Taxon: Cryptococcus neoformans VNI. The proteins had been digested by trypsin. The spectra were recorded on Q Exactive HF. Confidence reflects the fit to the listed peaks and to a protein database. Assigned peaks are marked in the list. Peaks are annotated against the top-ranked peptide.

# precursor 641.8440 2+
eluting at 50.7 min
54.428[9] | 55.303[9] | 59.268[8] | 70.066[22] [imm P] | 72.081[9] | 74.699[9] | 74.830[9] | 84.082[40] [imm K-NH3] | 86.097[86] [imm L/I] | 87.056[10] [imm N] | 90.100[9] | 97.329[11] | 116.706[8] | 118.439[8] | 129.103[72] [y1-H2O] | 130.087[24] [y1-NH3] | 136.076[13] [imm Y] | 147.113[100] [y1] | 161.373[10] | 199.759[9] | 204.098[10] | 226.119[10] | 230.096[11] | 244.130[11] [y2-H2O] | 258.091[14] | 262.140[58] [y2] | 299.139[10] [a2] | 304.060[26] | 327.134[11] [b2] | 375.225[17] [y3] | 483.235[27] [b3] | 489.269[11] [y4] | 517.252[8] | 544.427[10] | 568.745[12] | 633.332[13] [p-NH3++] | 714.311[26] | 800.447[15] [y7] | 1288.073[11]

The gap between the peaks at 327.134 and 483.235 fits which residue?
The gap comes to 156.101. The residue that fits is arginine (R), residue mass 156.101.

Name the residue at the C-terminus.
The residue is lysine (K).

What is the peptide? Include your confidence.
{"YYRPTINLDK": "99%"}